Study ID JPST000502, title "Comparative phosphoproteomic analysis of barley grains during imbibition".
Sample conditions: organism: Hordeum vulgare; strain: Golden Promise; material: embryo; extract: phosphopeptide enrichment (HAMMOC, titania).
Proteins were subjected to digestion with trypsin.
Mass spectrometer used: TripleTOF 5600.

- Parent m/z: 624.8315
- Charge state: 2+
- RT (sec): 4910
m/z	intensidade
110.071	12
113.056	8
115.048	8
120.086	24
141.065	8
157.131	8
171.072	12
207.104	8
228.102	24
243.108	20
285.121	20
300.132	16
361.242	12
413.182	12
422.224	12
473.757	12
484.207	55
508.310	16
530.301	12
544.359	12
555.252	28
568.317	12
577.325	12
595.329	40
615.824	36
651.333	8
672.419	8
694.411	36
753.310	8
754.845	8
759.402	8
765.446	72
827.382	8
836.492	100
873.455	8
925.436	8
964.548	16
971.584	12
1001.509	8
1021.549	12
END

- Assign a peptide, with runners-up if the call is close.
  [+42.0106]-AGGGQAAVSFLTK
How sure: 99%

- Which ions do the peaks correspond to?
  b3 (228.102) | int GGQ (243.108) | b4 (285.121) | int GGGQ (300.132) | y3 (361.242) | b5 (413.182) | b6 (484.207) | y4 (508.310) | b7 (555.252) | y12 2+ (568.317) | y5-H2O (577.325) | parent-H2O 2+ (615.824) | y6 (694.411) | y7 (765.446) | y8 (836.492) | y9 (964.548) | b11 (1001.509) | y10 (1021.549)

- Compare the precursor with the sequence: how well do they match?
  From the calculated m/z, 624.8328, an error of -2.0 ppm follows.

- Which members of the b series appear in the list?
  b3, b4, b5, b6, b7 and b11.

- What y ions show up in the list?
  y3, y4, y6, y7, y8, y9, y10 and y12.

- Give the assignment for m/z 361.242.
  Ion y3 is the peak at m/z 361.242: the last 3 residues (LTK), charge 1+.